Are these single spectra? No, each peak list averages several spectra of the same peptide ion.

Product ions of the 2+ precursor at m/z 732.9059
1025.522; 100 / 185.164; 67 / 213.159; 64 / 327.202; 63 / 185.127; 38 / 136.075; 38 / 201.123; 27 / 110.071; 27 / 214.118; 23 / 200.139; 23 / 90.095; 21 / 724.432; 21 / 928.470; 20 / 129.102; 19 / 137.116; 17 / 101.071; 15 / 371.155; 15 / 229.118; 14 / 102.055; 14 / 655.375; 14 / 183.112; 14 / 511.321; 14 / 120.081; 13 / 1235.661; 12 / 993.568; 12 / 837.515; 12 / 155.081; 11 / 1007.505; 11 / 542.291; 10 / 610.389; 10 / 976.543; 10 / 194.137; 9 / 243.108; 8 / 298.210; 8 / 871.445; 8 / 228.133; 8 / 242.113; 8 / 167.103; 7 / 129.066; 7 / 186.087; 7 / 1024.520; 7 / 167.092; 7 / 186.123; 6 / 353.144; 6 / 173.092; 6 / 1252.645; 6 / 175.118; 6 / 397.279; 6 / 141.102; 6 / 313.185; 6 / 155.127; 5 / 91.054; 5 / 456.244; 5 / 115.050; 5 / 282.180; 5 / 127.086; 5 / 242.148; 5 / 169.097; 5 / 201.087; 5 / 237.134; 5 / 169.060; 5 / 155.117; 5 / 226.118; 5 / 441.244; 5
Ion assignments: {"y9": 1025.522, "a2": 185.164, "b2": 213.159, "b3": 327.202, "y1": 185.127, "int(VN)": 214.118, "int(NL-CO)": 200.139, "y8": 928.470, "immonium Q": 101.071, "int(PGSE)": 371.155, "immonium E": 102.055, "y5": 655.375, "int(PG)": 155.081, "y4": 542.291, "y7": 871.445, "int(NL)": 228.133, "int(PGS)": 242.113, "int(VN-CO)": 186.123, "y11": 1252.645, "y2": 313.185, "int(PG-CO)": 127.086, "y3": 441.244}
Best hit: IVNLPGSEITQQR(+10.01), 99%
Elemental formula: C56[13C]6H107N15[15N]4O21
Theoretical neutral mass: 1463.7972 Da
Explained intensity: 55%
Backbone bonds with an ion: 10 of 12
Protein: Respiratory nitrate reductase 1 alpha chain (narG, P09152)
Protein's organism: Escherichia coli
Stretches of unproven order: I1-V2, S7-E8

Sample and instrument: The sample was taken from Escherichia coli. The spectra were recorded with HCD fragmentation.